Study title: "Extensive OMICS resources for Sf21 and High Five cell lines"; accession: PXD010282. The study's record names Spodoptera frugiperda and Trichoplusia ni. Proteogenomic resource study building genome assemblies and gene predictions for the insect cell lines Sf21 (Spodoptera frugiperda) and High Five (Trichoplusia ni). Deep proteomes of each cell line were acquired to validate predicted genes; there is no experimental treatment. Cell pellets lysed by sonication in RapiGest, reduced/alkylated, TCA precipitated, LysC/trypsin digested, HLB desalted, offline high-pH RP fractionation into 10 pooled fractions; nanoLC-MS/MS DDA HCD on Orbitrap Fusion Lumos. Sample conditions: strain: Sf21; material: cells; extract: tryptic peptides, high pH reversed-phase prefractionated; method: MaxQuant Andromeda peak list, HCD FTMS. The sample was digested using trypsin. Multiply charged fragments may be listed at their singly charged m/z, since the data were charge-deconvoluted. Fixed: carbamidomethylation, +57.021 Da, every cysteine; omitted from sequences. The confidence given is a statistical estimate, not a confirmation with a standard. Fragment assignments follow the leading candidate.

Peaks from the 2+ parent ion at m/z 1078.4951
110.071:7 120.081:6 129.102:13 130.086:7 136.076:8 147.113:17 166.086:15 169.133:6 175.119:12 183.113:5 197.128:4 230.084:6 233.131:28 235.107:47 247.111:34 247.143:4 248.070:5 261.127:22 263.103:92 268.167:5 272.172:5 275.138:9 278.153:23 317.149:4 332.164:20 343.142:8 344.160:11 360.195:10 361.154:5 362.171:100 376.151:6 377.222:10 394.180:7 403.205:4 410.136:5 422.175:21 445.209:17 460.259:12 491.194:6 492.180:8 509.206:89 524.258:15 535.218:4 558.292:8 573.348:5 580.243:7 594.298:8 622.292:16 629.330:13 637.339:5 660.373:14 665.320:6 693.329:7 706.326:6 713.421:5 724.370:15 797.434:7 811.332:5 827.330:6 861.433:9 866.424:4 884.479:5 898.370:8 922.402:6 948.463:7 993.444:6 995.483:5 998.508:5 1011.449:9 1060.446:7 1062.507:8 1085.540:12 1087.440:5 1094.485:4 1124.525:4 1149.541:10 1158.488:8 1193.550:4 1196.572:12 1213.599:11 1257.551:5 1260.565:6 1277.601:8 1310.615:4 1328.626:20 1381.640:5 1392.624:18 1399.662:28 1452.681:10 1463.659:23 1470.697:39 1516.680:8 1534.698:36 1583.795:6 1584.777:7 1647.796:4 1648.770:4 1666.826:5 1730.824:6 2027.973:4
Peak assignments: y(1)+ +K at 147.113, y(2)+ +M at 278.153, y(3)+ +V at 377.222, y(4)+ +M(+15.99) at 524.258, y(5)+ +I at 637.339, y(6)+ +S at 724.370, y(7)+ +H at 861.433, y(8)+ +S at 948.463, y(9)+ +N at 1062.507, y(10)+ +S at 1149.541, y(11)+ +Q at 1277.601, y(12)+ +D at 1392.624, y(13)+ +A at 1463.659, y(14)+ +A at 1534.698, y(15)+ +I at 1647.796, b(2)+ +DF at 263.103, b(3)+ +V at 362.171, b(4)+ +M(+15.99) at 509.206, b(5)+ +I at 622.292, b(6)+ +A at 693.329, b(10)+ at 1094.485, y(1)-H2O+ at 129.102, y(1)-NH3+ at 130.086, y(2)-NH3+ at 261.127, y(3)-NH3+ at 360.195, y(4)-CH4SO+ at 460.259, y(6)-CH4SO+ at 660.373, y(7)-CH4SO+ at 797.434, y(9)-CH4SO+ at 998.508, y(10)-CH4SO+ at 1085.540, y(11)-CH4SO+ at 1213.599, y(11)-NH3+ at 1260.565, y(12)-CH4SO+ at 1328.626, y(13)-CH4SO+ at 1399.662, y(14)-CH4SO+ at 1470.697, y(14)-H2O+ at 1516.680, y(15)-CH4SO+ at 1583.795, y(16)-CH4SO+ at 1730.824, b(3)-H2O+ at 344.160, b(4)-CH4SO+ at 445.209, b(4)-H2O+ at 491.194, b(5)-CH4SO+ at 558.292, b(6)-CH4SO+ at 629.330, a(2)+ at 235.107, a(5)+ at 594.298, int VM(+15.99) at 247.111, int FV at 247.143, int M(+15.99)IA at 332.164, int FVM(+15.99) at 394.180, immonium H at 110.071, immonium F at 120.081
Candidates:
1. DFVM(+15.99)IAADQSNSHSIM(+15.99)VMK: 99%
Mods: oxidation on M4 and oxidation on M16
Chemical formula: C90H146N24O31S3
Precursor mass error: +0.4 ppm
Share of listed intensity explained: 73%
Bonds covered: 17 of 18
Precursor neutral mass: 2154.976 Da
Order taken from the database: D1-F2